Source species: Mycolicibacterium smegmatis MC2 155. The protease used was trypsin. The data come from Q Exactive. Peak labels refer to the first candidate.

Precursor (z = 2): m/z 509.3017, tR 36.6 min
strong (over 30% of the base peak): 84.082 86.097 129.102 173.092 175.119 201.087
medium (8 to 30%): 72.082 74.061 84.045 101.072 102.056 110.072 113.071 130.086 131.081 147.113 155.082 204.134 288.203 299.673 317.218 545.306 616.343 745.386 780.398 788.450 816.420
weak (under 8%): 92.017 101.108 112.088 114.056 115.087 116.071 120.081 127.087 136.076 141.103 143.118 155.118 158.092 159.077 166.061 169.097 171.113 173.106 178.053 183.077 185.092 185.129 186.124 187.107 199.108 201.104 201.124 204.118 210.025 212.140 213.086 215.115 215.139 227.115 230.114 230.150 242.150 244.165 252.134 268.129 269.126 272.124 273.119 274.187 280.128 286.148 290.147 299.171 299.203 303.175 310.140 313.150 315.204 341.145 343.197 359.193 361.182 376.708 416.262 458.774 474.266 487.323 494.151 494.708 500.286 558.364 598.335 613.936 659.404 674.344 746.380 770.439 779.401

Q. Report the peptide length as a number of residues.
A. 10 amino acid residues.

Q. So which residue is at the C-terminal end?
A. Lysine (K).

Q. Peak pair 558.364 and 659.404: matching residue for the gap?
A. Measured gap 101.040 versus residue mass 101.048: a match to threonine (T).

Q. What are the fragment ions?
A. 147.113 -> y1 +K, 204.134 -> y2 +G, 317.218 -> y3 +L, 487.323 -> y5 +GL, 244.165 -> y5^2, 558.364 -> y6 +A, 659.404 -> y7 +T, 788.450 -> y8 +E, 458.774 -> y9^2 +K, 230.150 -> b2 +TK, 359.193 -> b3 +E, 129.102 -> y1-18, 130.086 -> y1-17, 186.124 -> y2-18, 187.107 -> y2-17, 770.439 -> y8-18, 212.140 -> b2-18, 74.061 -> a1, 84.045 -> E-18 immonium, 84.082 -> K-17 immonium, 86.097 -> L/I immonium, 101.108 -> K immonium, 102.056 -> E immonium

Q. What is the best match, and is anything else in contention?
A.
1. TKETAGLLGK | 99%